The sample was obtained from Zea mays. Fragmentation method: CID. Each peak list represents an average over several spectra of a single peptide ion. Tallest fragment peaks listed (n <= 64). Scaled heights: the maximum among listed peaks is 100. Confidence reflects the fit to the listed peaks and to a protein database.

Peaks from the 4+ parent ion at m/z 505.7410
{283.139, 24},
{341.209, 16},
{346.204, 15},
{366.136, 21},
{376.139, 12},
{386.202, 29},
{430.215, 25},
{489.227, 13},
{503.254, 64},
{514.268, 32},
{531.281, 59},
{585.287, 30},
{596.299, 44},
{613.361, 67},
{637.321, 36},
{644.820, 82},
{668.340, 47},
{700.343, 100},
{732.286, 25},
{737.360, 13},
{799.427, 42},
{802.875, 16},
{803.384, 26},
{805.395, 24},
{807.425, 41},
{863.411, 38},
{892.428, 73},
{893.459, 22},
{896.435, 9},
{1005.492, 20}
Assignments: 531.281 [y5], 668.340 [y6 +H], 805.395 [y7 +H], 892.428 [y8 +S], 1005.492 [y9 +L], 503.254 [y9(2+)], 596.299 [y10(2+) +W], 644.820 [y11(2+) +P], 430.215 [y11(3+)], 802.875 [y15(2+)], 732.286 [b8], 803.384 [y15(2+) 13C]
Top hit: WAASGSGDPWLSHHGDLAR
Confidence: high, 90%
Chemical formula: C89H126N28O27